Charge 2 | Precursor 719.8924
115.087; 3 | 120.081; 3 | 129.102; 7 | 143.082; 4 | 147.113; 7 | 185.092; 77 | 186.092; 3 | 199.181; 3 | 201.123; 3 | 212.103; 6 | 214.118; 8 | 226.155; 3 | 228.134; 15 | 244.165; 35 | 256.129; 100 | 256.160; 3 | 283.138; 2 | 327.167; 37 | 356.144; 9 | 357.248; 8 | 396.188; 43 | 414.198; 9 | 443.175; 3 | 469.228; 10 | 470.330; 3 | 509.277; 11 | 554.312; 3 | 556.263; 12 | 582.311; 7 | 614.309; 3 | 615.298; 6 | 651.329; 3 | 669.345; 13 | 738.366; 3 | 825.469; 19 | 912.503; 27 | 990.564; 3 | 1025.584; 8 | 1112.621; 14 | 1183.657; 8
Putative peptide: (ac)-AAAASLSPEELLPK [confident]
Formula: C64H107N15O22 | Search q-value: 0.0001
Fragment ions:
115.087; 3 = internal AA-CO | 120.081; 3 = ? | 129.102; 7 = y1-H2O | 143.082; 4 = internal AA | 147.113; 7 = y1 | 185.092; 77 = b2 | 186.092; 3 = ? | 199.181; 3 = ? | 201.123; 3 = internal SL | 212.103; 6 = ? | 214.118; 8 = internal AAA | 226.155; 3 = y2-H2O | 228.134; 15 = a3 | 244.165; 35 = y2 | 256.129; 100 = b3 | 256.160; 3 = ? | 283.138; 2 = ? | 327.167; 37 = b4 | 356.144; 9 = internal PEE | 357.248; 8 = y3 | 396.188; 43 = b5-H2O | 414.198; 9 = b5 | 443.175; 3 = internal SPEE | 469.228; 10 = internal PEEL | 470.330; 3 = y4 | 509.277; 11 = ? | 554.312; 3 = ? | 556.263; 12 = ? | 582.311; 7 = internal PEELL | 614.309; 3 = b7 | 615.298; 6 = ? | 651.329; 3 = ? | 669.345; 13 = ? | 738.366; 3 = ? | 825.469; 19 = y7 | 912.503; 27 = y8 | 990.564; 3 = ? | 1025.584; 8 = y9 | 1112.621; 14 = y10 | 1183.657; 8 = y11

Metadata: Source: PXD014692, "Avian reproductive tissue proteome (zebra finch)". In terms of species, the sample is from Taeniopygia guttata. Sample conditions: run type: fraction series; extract: RIPA buffer protein extract, SDS-PAGE in-gel tryptic digest. The protease here was trypsin. Mass spectrometer: Q Exactive. Fragmentation method: HCD.